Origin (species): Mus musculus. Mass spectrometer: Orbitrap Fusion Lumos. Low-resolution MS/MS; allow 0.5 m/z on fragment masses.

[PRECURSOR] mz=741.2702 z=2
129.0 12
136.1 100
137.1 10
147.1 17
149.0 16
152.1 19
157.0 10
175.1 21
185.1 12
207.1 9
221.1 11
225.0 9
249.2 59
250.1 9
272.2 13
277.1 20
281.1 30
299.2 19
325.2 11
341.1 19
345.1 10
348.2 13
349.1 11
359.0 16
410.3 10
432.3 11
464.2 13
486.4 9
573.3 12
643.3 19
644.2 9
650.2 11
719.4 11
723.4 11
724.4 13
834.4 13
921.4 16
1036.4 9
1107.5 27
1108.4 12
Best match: LYADSDS[Phospho]GEDSDK
Assignment confidence: 0.85
Alternative assignments: LYADS[Phospho]DSGEDSDK (0.10)
Same sequence; the site is what is uncertain.
PTMs: phosphorylation on S7
Bond coverage: 6 of 12
Protein: Kinesin-like protein KIF1C (Kif1c, O35071)
Species: Mus musculus
Precursor neutral mass: 1480.526 Da
Fragment annotation (top candidate):
mz,ion
147.1,y_1
349.1,y_3
464.2,y_4
650.2,y_6
277.1,b_2
348.2,b_3
129.0,y_1-H2O
719.4,y_7-H3PO4
834.4,y_8-H3PO4
921.4,y_9-H3PO4
1036.4,y_10-H3PO4
1107.5,y_11-H3PO4
249.2,a_2
136.1,immonium Y
1108.4,y_11-H3PO4 isotope